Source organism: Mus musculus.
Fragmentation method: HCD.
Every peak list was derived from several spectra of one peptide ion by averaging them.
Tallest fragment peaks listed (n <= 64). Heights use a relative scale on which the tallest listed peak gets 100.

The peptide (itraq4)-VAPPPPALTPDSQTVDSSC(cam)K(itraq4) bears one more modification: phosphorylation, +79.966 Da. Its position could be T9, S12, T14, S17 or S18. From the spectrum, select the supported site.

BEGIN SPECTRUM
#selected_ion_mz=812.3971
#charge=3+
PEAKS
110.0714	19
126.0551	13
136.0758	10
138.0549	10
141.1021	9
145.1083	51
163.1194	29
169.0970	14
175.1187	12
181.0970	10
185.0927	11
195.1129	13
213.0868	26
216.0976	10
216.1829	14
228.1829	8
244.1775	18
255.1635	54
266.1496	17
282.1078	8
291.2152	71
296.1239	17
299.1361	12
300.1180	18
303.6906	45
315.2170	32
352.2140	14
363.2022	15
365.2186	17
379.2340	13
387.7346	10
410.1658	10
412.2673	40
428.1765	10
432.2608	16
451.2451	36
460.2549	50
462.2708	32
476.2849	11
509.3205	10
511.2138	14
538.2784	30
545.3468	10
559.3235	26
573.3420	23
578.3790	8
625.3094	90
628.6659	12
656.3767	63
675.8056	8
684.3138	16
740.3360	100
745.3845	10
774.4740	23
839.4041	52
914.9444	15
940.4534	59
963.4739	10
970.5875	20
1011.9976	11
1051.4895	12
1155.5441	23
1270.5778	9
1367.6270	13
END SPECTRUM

ion(s): y11²⁺ at 684.3138, y9 at 1155.5441 and y10 at 1270.5778 | fits: T9 | does not fit: S12. Putting the modification on T9 matches y11²⁺ at 684.3138, y7 at 940.4534 and y9 at 1155.5441; putting it on T14 does not. T9 fits y4 at 625.3094, y5 at 740.3360 and y7 at 940.4534; the alternative, S17, fails to. (itraq4)-VAPPPPALT(ph)PDSQTVDSSC(cam)K(itraq4), with T9 as the site.

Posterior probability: 0.99
What each peak is: 141.1021: internal AP-CO; 145.1083: cleaved tag; 169.0970: internal AP; 185.0927: internal PD-CO; 195.1129: internal PP; 213.0868: internal PD; 216.0976: internal SQ; 216.1829: a1; 244.1775: b1; 266.1496: internal APP; 282.1078: internal PDS-H2O; 291.2152: y1; 300.1180: internal PDS; 315.2170: b2; 363.2022: internal APPP; 379.2340: internal PPAL; 412.2673: b3; 428.1765: internal PDSQ; 451.2451: y2; 460.2549: internal PPPPA; 476.2849: internal PPPAL; 509.3205: b4; 538.2784: y3; 573.3420: internal PPPPAL; 625.3094: y4; 675.8056: y11-NH3²⁺; 684.3138: y11²⁺; 740.3360: y5; 839.4041: y6; 914.9444: y16-H3PO4²⁺; 940.4534: y7; 963.4739: y17-H3PO4²⁺; 970.5875: b9-H3PO4; 1011.9976: y18-H3PO4²⁺; 1051.4895: y8-NH3; 1155.5441: y9; 1270.5778: y10